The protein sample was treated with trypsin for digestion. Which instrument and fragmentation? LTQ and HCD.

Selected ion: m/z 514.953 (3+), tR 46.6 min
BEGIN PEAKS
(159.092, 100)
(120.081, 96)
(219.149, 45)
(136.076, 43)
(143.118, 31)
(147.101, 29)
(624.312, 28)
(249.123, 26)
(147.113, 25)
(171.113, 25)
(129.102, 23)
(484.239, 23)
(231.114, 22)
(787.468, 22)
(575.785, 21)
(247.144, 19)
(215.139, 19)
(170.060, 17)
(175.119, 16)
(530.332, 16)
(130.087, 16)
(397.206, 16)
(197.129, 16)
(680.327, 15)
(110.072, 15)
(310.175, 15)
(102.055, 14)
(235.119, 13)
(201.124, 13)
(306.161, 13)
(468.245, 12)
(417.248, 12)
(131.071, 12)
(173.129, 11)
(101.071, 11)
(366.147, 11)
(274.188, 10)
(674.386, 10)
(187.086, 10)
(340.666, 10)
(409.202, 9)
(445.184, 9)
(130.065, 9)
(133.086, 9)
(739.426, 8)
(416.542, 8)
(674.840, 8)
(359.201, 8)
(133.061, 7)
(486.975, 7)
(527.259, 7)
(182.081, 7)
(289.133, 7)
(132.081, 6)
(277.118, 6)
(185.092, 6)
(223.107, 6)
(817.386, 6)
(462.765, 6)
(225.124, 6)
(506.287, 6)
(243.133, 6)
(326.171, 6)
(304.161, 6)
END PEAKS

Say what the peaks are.
imm W 159.092; imm F 120.081; a(2) 219.149; y(7) 787.468; b(2) 247.144; y(1) 175.119; imm H 110.072; y(6) 674.386; y(3) 359.201; y(8)(2+) 462.765; y(9)(2+) 506.287

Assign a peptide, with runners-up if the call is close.
VFVWSHLTTLPSR
Match confidence: firm
Apparently also in the isolation window: EFWFVTPPHVHPDASYK (4+), giving y(1) 147.113; b(2) 277.118; y(2) 310.175; y(3) 397.206; y(4) 468.245; y(6) 680.327; y(7) 817.386